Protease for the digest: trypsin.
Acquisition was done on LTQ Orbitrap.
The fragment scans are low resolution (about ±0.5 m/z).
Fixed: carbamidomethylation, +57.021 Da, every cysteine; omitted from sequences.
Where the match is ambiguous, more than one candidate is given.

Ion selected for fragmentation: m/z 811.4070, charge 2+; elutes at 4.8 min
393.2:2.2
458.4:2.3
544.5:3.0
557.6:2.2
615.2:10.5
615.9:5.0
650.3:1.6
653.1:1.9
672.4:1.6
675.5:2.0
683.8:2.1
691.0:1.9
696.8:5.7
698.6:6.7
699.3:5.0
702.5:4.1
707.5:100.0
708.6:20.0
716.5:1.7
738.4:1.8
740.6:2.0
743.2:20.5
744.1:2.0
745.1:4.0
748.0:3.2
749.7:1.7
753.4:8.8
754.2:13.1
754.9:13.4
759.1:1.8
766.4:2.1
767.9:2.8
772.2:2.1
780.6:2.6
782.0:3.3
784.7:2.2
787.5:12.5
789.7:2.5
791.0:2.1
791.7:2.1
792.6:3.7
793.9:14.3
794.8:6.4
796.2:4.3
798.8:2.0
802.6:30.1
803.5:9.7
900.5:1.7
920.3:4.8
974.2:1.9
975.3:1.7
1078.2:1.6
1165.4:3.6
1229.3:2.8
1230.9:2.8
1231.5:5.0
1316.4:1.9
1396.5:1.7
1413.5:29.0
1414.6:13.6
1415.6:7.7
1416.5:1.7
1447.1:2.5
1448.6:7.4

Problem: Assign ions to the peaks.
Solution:
615.2  y6
702.5  y7 +S
1413.5  y15
707.5  y15^2+
743.2  y16^2+ +A
393.2  b4
920.3  b10
1165.4  b13 +SAS
745.1  b8-NH3
802.6  parent-H2O^2+
1414.6  y15 iso1

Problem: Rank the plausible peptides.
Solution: {"HAPSPSANTGSASPGKR": "near certain"}

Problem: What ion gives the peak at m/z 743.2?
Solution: The identity of the m/z 743.2 peak is y16^2+: the last 16 residues (APSPSANTGSASPGKR), charge 2+.

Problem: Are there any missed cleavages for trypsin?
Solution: Missed cleavage count: 1; located after K16.